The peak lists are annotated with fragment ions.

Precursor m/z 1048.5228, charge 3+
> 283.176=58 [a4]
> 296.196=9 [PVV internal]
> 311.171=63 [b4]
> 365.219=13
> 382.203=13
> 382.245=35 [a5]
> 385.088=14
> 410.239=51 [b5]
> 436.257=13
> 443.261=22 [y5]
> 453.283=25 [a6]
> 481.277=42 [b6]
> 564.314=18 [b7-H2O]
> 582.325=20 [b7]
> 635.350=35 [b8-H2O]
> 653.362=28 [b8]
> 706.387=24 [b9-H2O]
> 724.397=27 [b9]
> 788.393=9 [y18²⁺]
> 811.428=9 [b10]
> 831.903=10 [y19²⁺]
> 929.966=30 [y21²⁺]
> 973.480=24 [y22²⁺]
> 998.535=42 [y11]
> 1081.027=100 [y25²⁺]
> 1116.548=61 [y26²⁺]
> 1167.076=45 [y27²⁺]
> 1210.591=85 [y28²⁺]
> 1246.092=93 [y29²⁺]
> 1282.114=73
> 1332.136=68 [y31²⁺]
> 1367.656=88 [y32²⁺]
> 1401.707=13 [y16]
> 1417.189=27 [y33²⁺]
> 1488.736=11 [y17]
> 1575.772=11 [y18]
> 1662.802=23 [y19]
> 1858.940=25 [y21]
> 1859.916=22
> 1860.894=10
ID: GGPVVATAASTAGGTSPVSSSSAASSPSSGRAPGAAK
Confidence: 90%
Modified residues: none | Formula: C128H215N41O51 | Precursor error: -0.8 ppm | Observed mass: 3142.547 Da

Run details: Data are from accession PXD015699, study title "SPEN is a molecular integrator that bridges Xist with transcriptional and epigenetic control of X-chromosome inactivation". The analysed material came from Mus musculus. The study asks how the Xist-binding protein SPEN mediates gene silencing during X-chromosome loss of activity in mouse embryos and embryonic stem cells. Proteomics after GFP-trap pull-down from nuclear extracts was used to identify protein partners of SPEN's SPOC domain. Sample details: material: nuclear extract; extract: GFP-trap immunoprecipitate. The proteins had been digested by trypsin. Which instrument and fragmentation? Q Exactive HF-X and HCD.